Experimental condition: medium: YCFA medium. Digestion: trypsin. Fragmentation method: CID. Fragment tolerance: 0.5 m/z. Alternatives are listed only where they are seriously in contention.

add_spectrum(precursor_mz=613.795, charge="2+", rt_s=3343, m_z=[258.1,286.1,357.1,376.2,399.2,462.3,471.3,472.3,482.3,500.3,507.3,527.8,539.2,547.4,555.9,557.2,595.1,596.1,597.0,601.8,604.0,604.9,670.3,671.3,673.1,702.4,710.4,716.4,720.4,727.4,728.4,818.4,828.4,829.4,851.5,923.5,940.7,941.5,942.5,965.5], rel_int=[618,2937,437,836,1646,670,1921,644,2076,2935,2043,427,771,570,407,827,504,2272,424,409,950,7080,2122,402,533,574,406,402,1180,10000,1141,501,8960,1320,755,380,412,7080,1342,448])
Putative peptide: DGILTGYMNSR [0.99]
Monoisotopic mass: 1225.5761 Da | Bonds covered: 8 of 10 | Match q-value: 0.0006 | Protein match: TldD protein (SAMN02745229_01034, A0A1M5WJA1) | Residues: 312-322 | Precursor neutral mass: 1225.575 Da | Residues the ladder does not order: D1-G2, S10-R11
Ions assigned: 258.1: a3, 286.1: b3, 376.2: y3, 399.2: b4, 462.3: y8-H2O 2+, 471.3: y8 2+, 482.3: b5-H2O, 500.3: b5, 507.3: y4, 527.8: y9 2+, 557.2: b6, 604.9: precursor-H2O 2+, 670.3: y5, 671.3: y5 isotope, 702.4: b7-H2O, 720.4: b7, 727.4: y6, 728.4: y6 isotope, 828.4: y7, 829.4: y7 isotope, 851.5: b8, 923.5: y8-H2O, 941.5: y8, 942.5: y8 isotope, 965.5: b9